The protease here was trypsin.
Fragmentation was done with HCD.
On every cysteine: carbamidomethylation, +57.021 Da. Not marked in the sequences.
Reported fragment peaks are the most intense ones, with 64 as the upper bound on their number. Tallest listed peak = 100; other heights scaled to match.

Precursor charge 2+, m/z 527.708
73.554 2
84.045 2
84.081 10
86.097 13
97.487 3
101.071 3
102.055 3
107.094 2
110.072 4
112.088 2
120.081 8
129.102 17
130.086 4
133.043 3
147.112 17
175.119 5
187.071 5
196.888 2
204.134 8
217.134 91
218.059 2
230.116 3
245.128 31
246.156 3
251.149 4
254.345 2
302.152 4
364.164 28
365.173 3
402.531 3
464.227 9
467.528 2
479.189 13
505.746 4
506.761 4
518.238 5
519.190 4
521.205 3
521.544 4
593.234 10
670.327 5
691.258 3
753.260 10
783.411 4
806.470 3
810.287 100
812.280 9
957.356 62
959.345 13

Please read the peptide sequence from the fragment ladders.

The precursor m/z of 527.708 at charge 2+ translates to a neutral mass of 1053.401 Da.

Here is the y series, read from the C-terminus and starting from water plus a proton (19.018):
y1 147.112: +128.094 = K
y2 204.134: +57.022 = G
y3 364.164: +160.030 = C(+57.02)
y4 479.189: +115.025 = D
y5 593.234: +114.045 = N
y6 753.260: +160.026 = C(+57.02)
y7 810.287: +57.027 = G
y8 957.356: +147.069 = F
From the last y ion to the intact peptide (MH+): 97.05 = P

b series read N-terminus first; origin at a proton (1.007):
b2 245.128: +244.121 = tentatively F + P, or L/I + M, order unknown
b3 302.152: +57.024 = G
b(n) 691.258: +389.106 = an unresolved gap
Remainder from the last b ion to MH+ minus water: 345.14 = an unresolved gap

The peptide in the match is PFGCNDCGK, at 1053.401 Da by calculation.

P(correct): 0.99
Peak annotations: 810.29 -> y7+ | 217.13 -> a2+ | 957.36 -> y8+ | 245.13 -> b2+ | 364.16 -> y3+ | 147.11 -> y1+ | 129.10 -> y1-H2O+ | 479.19 -> y4+ | 753.26 -> y6+ | 84.08 -> immonium K-NH3 | 593.23 -> y5+ | 120.08 -> immonium F | 204.13 -> y2+ | 519.19 -> parent-NH3++ | 302.15 -> b3+ | 130.09 -> y1-NH3+ | 691.26 -> b6+ | 133.04 -> immonium C(cam) | 218.06 -> internal-GC